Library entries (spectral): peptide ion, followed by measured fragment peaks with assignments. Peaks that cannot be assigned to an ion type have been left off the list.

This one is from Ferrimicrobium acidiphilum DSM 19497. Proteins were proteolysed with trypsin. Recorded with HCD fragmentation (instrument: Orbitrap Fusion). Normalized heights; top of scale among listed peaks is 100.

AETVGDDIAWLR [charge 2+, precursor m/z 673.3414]
173.092 8 a(2)
173.128 11 int(TV-CO)
175.119 3 y(1)
183.113 1 int(TV-H2O)
201.087 15 b(2)
201.123 5 int(TV)
284.125 13 b(3)-H2O
288.203 5 y(2)
302.135 14 b(3)
383.193 8 b(4)-H2O
440.215 1 b(5)-H2O
474.283 7 y(3)
522.779 2 y(9)++
545.320 12 y(4)
564.296 3 y(10)-H2O++
573.299 3 y(10)++
658.405 9 y(5)
664.337 6 p-H2O++
773.430 10 y(6)
783.350 1 b(8)-H2O
888.457 13 y(7)
927.474 1 y(8)-H2O
945.479 100 y(8)
1044.548 24 y(9)
1145.594 23 y(10)
ID confidence: 0.99

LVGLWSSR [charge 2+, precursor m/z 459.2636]
159.092 4 Imm-W
175.119 3 y(1)
185.165 46 a(2)
213.160 10 b(2)
262.149 2 y(2)
270.182 8 b(3)
332.154 2 y(3)-NH3
349.184 5 y(3)
357.191 1 int(GLW)
518.240 3 y(4)-NH3
535.263 23 y(4)
648.346 4 y(5)
687.356 2 y(6)-H2O
688.345 2 y(6)-NH3
705.369 100 y(6)
804.437 14 y(7)
ID confidence: 0.99

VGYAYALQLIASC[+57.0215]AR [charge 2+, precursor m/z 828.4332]
136.076 27 Imm-Y
235.109 9 int(YA)
292.130 11 int(GYA)
306.146 6 int(AYA)
320.161 20 b(3)
391.199 13 b(4)
493.220 22 y(4)
564.259 44 y(5)
625.301 11 b(6)
677.343 47 y(6)
790.427 49 y(7)
901.464 9 y(8)-NH3
918.485 92 y(8)
979.529 10 b(9)
1031.570 87 y(9)
1102.604 100 y(10)
1265.668 56 y(11)
1336.710 21 y(12)
ID confidence: 0.99

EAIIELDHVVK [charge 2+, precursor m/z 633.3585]
147.113 10 y(1)
173.092 16 a(2)
183.076 10 b(2)-H2O
199.180 10 int(II-CO)
201.087 49 b(2)
227.175 6 int(II)
243.134 6 int(IE)
246.182 6 y(2)
296.161 7 b(3)-H2O
314.171 30 b(3)
409.244 5 b(4)-H2O
476.777 15 y(8)++
482.309 15 y(4)
533.318 14 y(9)++
568.837 5 y(10)++
597.336 17 y(5)
624.354 20 p-H2O++
710.420 36 y(6)
821.451 14 y(7)-H2O
839.462 99 y(7)
934.533 5 y(8)-H2O
952.544 100 y(8)
1020.535 6 b(9)
1065.627 20 y(9)
1101.600 4 b(10)-H2O
1119.604 6 b(10)
ID confidence: 0.99